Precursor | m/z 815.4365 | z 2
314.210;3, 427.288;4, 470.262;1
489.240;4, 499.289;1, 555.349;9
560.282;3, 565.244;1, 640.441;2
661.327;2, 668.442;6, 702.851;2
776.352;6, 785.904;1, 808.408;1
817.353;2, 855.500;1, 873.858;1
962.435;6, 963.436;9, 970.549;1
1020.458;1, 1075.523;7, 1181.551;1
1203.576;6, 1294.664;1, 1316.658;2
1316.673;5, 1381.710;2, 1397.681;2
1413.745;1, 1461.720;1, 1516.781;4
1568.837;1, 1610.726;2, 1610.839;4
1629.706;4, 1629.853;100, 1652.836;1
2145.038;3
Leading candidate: IK[Lactyl]LQIWDTAGQER
Chance of being right: 0.70
Precursor neutral mass: 1628.858 Da
Fragment ions:
y(4) 489.240
y(5) 560.282
y(6) 661.327
y(7) 776.352
y(8) 962.435
y(9) 1075.523
y(10) 1203.576
y(11) 1316.658
y(12) 1516.781
b(2) 314.210
b(3) 427.288
b(4) 555.349
b(5) 668.442
a(5) 640.441
precursor 1629.853

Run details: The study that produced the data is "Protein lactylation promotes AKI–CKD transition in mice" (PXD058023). Organism: Mus musculus. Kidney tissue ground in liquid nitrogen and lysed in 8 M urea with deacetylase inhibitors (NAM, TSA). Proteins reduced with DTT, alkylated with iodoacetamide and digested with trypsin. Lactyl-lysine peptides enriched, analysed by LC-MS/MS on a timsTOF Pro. Digestion protease: trypsin. Instrument of acquisition: timsTOF Pro. The software merged each recognised isotope cluster into one peak at charge 1.